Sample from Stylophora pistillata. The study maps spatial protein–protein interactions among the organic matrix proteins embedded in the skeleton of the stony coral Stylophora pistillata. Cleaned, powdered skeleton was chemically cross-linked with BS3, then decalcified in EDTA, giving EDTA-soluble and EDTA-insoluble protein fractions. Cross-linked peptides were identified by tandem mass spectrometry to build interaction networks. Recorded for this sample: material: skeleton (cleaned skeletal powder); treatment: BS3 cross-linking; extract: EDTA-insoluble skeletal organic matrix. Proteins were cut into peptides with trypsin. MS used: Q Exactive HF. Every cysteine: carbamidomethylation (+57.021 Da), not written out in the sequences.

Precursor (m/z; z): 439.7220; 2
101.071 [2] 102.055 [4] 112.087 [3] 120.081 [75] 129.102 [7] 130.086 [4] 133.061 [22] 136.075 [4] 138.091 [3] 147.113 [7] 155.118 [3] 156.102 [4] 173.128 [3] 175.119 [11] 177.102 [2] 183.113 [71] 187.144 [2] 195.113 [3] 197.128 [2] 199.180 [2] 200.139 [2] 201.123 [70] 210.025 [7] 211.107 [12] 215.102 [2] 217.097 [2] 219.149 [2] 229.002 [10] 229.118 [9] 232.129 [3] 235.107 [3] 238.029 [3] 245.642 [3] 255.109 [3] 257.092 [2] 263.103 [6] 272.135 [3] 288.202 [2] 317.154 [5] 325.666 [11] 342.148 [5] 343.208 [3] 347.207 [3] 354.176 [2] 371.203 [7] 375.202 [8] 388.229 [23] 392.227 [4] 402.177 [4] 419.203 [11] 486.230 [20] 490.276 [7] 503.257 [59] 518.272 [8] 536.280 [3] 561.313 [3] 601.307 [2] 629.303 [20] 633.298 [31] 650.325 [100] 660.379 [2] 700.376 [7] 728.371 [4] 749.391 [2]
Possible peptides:
1) EVFDRVN (confidence 99%)
Chemical formula: C38H59N11O13
Mass error: +0.1 ppm
Matched intensity: 71%
Backbone bonds with an ion: 6 of 6
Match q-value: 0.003
From protein: Mucin-4 (MUC4, A0A2B4RR96)
Taxon: Stylophora pistillata
Precursor neutral mass: 877.429 Da
Marked peaks: 102.055 a_1+, 112.087 imm. R-NH3, 120.081 imm. F, 133.061 y_1+, 201.123 a_2+, 211.107 b_2-H2O+, 215.102 y_2-NH3+, 229.118 b_2+, 232.129 y_2+, 235.107 internal FD-CO, 263.103 internal FD, 272.135 internal DR, 317.154 y_5-NH3++, 325.666 y_5++, 371.203 y_3-NH3+, 375.202 y_6++, 388.229 y_3+, 419.203 internal FDR, 486.230 y_4-NH3+, 503.257 y_4+, 518.272 internal VFDR, 629.303 b_5-H2O+, 633.298 y_5-NH3+, 650.325 y_5+, 728.371 b_6-H2O+, 749.391 y_6+